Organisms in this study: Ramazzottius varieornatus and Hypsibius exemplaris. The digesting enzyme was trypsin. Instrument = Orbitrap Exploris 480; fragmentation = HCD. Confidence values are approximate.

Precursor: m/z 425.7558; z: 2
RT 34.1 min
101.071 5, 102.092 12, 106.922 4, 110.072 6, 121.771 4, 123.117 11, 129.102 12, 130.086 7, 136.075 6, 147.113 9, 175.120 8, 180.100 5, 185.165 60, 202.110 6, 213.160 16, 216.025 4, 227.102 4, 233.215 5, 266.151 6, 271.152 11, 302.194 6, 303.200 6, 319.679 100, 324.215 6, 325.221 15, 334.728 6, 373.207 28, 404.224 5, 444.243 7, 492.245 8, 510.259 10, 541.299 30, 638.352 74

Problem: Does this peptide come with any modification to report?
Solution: No reportable modification.

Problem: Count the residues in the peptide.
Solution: 8 amino acid residues.

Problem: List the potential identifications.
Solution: LVPPAPEK
Confidence: probable, 95%
Other candidates: n/a

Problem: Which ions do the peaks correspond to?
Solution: 319.68: y6++, 638.35: y6, 185.17: a2, 541.30: y5, 373.21: y3, 213.16: b2, 129.10: y1-H2O, 271.15: y5++, 147.11: y1, 492.25: internal PPAPE, 130.09: y1-NH3, 444.24: y4, 266.15: internal PPA, 227.10: internal PE